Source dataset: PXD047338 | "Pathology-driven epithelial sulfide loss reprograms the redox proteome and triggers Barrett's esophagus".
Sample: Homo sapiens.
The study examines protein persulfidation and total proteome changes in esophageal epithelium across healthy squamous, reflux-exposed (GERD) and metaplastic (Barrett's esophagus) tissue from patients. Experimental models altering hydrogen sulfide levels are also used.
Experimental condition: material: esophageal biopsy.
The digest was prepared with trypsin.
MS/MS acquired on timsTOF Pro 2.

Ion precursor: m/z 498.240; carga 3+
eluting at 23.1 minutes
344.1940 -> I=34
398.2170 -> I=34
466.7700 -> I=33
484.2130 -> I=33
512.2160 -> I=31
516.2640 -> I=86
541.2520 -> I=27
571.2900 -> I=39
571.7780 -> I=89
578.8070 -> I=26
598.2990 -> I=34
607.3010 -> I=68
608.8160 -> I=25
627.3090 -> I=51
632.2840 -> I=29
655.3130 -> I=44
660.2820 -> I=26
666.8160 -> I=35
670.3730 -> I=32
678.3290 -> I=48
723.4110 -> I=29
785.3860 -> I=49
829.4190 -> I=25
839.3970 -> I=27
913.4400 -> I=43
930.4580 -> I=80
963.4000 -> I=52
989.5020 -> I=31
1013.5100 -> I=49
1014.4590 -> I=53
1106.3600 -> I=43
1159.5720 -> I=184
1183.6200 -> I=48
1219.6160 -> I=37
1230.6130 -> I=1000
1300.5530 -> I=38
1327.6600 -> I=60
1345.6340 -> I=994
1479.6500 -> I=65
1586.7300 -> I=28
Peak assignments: 344.1940 [y5++], 930.4580 [y8 +GAD], 516.2640 [y9++ +T], 1159.5720 [y10 +Q], 1230.6130 [y11 +A], 1345.6340 [y12 +D], 670.3730 [y5-NH3], 785.3860 [y6-NH3], 913.4400 [y8-NH3], 1013.5100 [y9-H2O], 571.2900 [y10-H2O++], 571.7780 [y10-NH3++], 607.3010 [y11-NH3++]
Shortlist:
#1 FDAQTGADREVQR: 99%
Modifications: none; Chemical formula: C61H97N21O23; Matched intensity: 73%; Taxon: Homo sapiens; Precursor neutral mass: 1491.698 Da